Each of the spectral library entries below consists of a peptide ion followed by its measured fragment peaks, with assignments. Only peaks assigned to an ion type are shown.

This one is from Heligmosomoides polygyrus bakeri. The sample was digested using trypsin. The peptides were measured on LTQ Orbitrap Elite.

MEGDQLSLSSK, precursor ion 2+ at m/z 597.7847
[102.054,1] = immonium E;
[104.052,30] = immonium M;
[147.111,6] = y1;
[233.096,72] = a2;
[261.090,47] = b2;
[301.113,6] = internal GDQ;
[318.112,6] = b3;
[321.177,20] = y3;
[372.716,1] = y7-H2O^2+;
[521.293,31] = y5;
[532.267,3] = y10^2+;
[561.198,2] = b5;
[634.377,18] = y6;
[646.289,1] = a6;
[674.280,1] = b6;
[745.412,6] = y7-NH3;
[762.435,14] = y7;
[877.462,9] = y8;
[916.470,6] = y9-H2O;
[934.483,100] = y9;
[1045.514,9] = y10-H2O;
[1063.526,40] = y10
Estimated confidence: confident

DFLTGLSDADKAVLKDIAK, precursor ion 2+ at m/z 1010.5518
[120.080,7] = immonium F;
[147.112,7] = y1;
[215.139,6] = internal LT;
[218.149,18] = y2;
[235.107,20] = a2;
[263.102,59] = b2;
[274.103,3] = internal SDA;
[357.211,6] = internal LKD;
[376.186,36] = b3;
[428.246,8] = y4-H2O;
[446.261,28] = y4;
[459.224,4] = b4-H2O;
[477.235,22] = b4;
[506.263,3] = a5;
[516.246,24] = b5-H2O;
[534.257,20] = b5;
[574.357,15] = y5;
[619.346,9] = a6;
[629.330,7] = b6-H2O;
[647.341,20] = b6;
[716.361,3] = b7-H2O;
[734.373,6] = b7;
[743.929,11] = y14^2+;
[772.439,33] = y15^2+;
[786.509,8] = y7;
[822.963,68] = y16^2+;
[845.439,45] = b16^2+;
[849.397,5] = b8;
[857.548,13] = y8;
[870.496,5] = y17-H2O^2+;
[879.503,45] = y17^2+;
[901.982,26] = b17^2+;
[920.441,4] = b9;
[937.501,18] = b18^2+;
[953.038,34] = y18^2+;
[985.641,21] = y9;
[1001.545,100] = prec-H2O^2+;
[1035.461,6] = b10;
[1100.675,10] = y10;
[1171.705,17] = y11;
[1234.600,7] = b12;
[1286.727,17] = y12;
[1333.664,17] = b13;
[1373.762,44] = y13;
[1446.750,12] = b14;
[1486.844,8] = y14;
[1543.869,23] = y15;
[1574.843,7] = b15;
[1644.917,16] = y16;
[1689.869,6] = b16
Estimated confidence: confident

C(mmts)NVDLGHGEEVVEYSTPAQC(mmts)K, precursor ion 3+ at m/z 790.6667
[102.054,9] = immonium E;
[122.009,7] = a1;
[136.075,41] = immonium Y;
[171.112,6] = internal LG;
[201.123,10] = internal DL-CO;
[223.108,2] = internal YS-CO;
[229.118,21] = internal DL;
[236.052,4] = a2;
[251.103,4] = internal YS;
[264.049,41] = b2;
[293.114,4] = internal EY;
[297.155,15] = internal PAQ;
[328.184,3] = internal VDL;
[338.152,9] = y6-H2O^2+;
[347.157,3] = y6^2+;
[363.115,6] = b3;
[398.204,3] = internal TPAQ;
[407.141,5] = y3-NH3;
[424.168,10] = y3;
[472.203,3] = y8^2+;
[478.142,5] = b4;
[486.190,2] = b9^2+;
[495.206,6] = y4;
[542.198,5] = b10-NH3^2+;
[550.711,28] = b10^2+;
[575.231,3] = y5-NH3;
[592.258,100] = y5;
[600.245,23] = b11^2+;
[649.779,9] = b12^2+;
[675.298,7] = y6-H2O;
[693.306,34] = y6;
[714.300,8] = b13^2+;
[762.327,4] = y7-H2O;
[780.338,64] = y7;
[785.309,7] = b7;
[842.327,3] = b8;
[890.390,4] = y16^2+;
[925.386,4] = y8-H2O;
[943.401,63] = y8;
[971.371,8] = b9;
[1004.443,12] = y18^2+;
[1053.978,5] = y19^2+;
[1072.442,54] = y9;
[1083.389,5] = b10-NH3;
[1100.411,60] = b10;
[1171.505,20] = y10;
[1182.461,7] = b11-NH3;
[1199.480,73] = b11;
[1281.532,3] = b12-NH3;
[1298.550,26] = b12;
[1427.593,25] = b13
Estimated confidence: confident

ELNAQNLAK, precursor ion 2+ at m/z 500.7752
[102.054,6] = a1;
[130.085,7] = y1-NH3;
[147.110,22] = y1;
[215.138,100] = a2;
[225.123,24] = b2-H2O;
[228.132,8] = internal LN;
[243.129,21] = b2;
[299.172,3] = internal LNA;
[314.148,8] = internal NAQ;
[331.236,11] = y3;
[339.166,45] = b3-H2O;
[357.179,5] = b3;
[371.200,2] = y7-NH3^2+;
[379.712,4] = y7^2+;
[410.202,18] = b4-H2O;
[427.231,7] = internal LNAQ;
[428.216,8] = b4;
[436.254,2] = y8^2+;
[445.277,27] = y4;
[556.310,13] = y5-NH3;
[573.334,30] = y5;
[627.343,3] = y6-NH3;
[644.373,46] = y6;
[652.304,3] = b6-H2O;
[741.389,16] = y7-NH3;
[758.415,82] = y7;
[765.387,4] = b7-H2O;
[871.504,3] = y8
Estimated confidence: confident

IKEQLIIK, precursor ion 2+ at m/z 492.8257
[129.101,100] = y1-H2O;
[147.112,23] = y1;
[225.160,3] = b2-NH3;
[242.184,14] = b2;
[260.197,16] = y2;
[373.286,6] = y3;
[427.772,17] = y7-NH3^2+;
[436.285,95] = y7^2+;
[482.262,1] = b4-NH3;
[499.289,4] = b4;
[584.379,2] = a5;
[612.375,14] = b5;
[614.429,9] = y5;
[697.462,3] = a6;
[708.434,3] = b6-NH3;
[725.457,23] = b6;
[743.468,86] = y6;
[838.542,6] = b7;
[871.563,32] = y7
Estimated confidence: confident